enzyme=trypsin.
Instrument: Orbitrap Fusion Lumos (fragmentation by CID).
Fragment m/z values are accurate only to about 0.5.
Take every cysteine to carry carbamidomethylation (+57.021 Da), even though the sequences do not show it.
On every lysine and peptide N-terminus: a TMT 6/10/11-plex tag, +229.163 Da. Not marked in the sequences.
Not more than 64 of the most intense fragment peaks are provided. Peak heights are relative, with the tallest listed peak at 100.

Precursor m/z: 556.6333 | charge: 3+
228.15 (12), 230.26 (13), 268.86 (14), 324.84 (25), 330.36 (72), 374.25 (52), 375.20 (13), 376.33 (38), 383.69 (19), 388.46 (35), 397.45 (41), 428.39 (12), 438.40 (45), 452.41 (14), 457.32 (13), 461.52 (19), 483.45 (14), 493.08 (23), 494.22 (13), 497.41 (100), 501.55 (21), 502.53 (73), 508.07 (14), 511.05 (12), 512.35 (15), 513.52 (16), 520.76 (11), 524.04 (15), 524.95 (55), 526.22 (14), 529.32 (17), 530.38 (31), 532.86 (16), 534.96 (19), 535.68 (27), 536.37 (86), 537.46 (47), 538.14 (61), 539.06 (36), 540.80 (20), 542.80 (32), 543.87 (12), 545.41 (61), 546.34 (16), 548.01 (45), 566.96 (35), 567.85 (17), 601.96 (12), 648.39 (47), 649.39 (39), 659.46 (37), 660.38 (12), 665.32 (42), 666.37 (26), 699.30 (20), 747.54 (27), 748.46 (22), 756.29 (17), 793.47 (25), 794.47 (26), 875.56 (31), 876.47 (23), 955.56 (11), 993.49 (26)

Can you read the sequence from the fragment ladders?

The precursor has m/z 556.6333 and charge 3+, which gives a neutral mass of 1666.878 Da.

y series from the C-terminal end, starting value H2O + H+ (19.018):
y1 376.33: +357.31 = K(+229.16)
y2 536.37: +160.04 = C(+57.02)
y3 665.32: +128.95 = E
y4 793.47: +128.15 = Q
Between the last y ion and the whole peptide (MH+): 874.42 = an unassigned stretch

In the b series, reading runs from the N-terminus and begins at a proton (1.007):
b 648.39: +647.38 = an unassigned stretch
b 747.54: +99.15 = V
b 875.56: +128.02 = Q

The steps fix [gap 647.38]VQQECK, where a mass stands for residues that they leave open.

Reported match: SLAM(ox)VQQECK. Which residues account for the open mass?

647.38 Da is (tmt)-SLAM(ox), whose residues add up to 647.352.
The whole peptide comes to 1666.879 Da, against 1666.878 measured.

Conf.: high
Ions assigned: 536.37 (y2) | 502.53 (b7^2) | 374.25 (b5^2) | 648.39 (b4) | 438.40 (b6^2) | 665.32 (y3) | 397.45 (y4^2) | 376.33 (y1) | 566.96 (b8^2) | 875.56 (b6) | 747.54 (b5) | 793.47 (y4) | 461.52 (y5^2) | 268.86 (y2^2) | 511.05 (y6^2)